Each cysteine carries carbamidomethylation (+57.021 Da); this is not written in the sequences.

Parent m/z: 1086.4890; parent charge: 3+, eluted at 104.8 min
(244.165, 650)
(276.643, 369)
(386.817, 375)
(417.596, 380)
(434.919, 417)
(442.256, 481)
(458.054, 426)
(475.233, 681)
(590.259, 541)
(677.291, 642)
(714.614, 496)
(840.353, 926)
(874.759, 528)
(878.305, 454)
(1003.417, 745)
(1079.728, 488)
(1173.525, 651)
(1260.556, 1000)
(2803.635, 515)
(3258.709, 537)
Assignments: y2 (244.165); y4 (475.233); y5 (590.259); y6 (677.291); y7 (840.353); y8 (1003.417); y10 (1173.525); y11 (1260.556)
What it could be:
1) EGAQTTIHCAVEESLQNESGLYYSDCAPK (confidence 0.90)
Modified residues: only the fixed ones; Calculated monoisotopic mass: 3256.4289 Da; Mass error: +5.0 ppm; Explained intensity: 52%; Cleavages seen: 8 of 28; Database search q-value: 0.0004; From protein: Retinol dehydrogenase 12-like (LOC115587217, A0A671XJT4); Taxon: Sparus aurata; Neutral mass: 3256.445 Da; Order not shown by the fragments: E1-E18, G20-L21, C26-A27, P28-K29

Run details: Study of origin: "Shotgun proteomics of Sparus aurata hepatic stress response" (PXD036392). The sample derives from Sparus aurata. Recorded for this sample: material: liver; trial: net handling; time: 45 days. The protease here was trypsin. Spectra were acquired on Q Exactive.